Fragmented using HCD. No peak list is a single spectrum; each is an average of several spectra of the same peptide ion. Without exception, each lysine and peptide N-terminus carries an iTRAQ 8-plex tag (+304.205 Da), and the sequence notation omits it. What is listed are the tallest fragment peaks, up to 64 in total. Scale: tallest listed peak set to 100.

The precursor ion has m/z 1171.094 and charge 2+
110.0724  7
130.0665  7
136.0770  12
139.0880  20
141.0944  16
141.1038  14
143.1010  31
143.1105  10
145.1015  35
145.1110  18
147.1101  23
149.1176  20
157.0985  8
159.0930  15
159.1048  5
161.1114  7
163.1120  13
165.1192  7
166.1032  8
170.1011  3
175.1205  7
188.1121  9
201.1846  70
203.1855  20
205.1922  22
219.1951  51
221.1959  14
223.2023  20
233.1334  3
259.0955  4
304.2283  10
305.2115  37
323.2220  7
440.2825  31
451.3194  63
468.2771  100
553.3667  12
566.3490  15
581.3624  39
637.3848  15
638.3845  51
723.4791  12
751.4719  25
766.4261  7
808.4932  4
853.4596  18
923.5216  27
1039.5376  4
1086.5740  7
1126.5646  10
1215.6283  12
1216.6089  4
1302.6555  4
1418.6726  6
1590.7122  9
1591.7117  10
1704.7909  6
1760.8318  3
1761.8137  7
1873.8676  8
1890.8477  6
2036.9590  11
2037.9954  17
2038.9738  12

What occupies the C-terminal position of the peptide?
Lysine [K].

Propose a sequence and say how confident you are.
YLGIGDYESWSEADK (very strong)

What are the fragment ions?
451.3194 = y1; 566.3490 = y2; 637.3848 = y3; 766.4261 = y4; 853.4596 = y5; 1039.5376 = y6; 1126.5646 = y7; 1418.6726 = y9; 1590.7122 = y11; 1760.8318 = y13; 468.2771 = b1; 581.3624 = b2; 638.3845 = b3; 751.4719 = b4; 808.4932 = b5; 923.5216 = b6; 1086.5740 = b7; 1215.6283 = b8; 1302.6555 = b9; 1704.7909 = b12; 1890.8477 = b14; 440.2825 = a1; 553.3667 = a2; 723.4791 = a4; 136.0770 = immonium Y; 159.0930 = immonium W; 305.2115 = cleaved tag; 1591.7117 = y11 13C; 1761.8137 = y13 13C

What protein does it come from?
Phosphoenolpyruvate carboxylase (ppc, P00864), residues 412 to 426.

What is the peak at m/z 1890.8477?
The m/z 1890.8477 peak is b14, meaning the first 14 residues (YLGIGDYESWSEAD), charge 1+.

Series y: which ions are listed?
y1, y2, y3, y4, y5, y6, y7, y9, y11 and y13.

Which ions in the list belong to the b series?
b1, b2, b3, b4, b5, b6, b7, b8, b9, b12 and b14.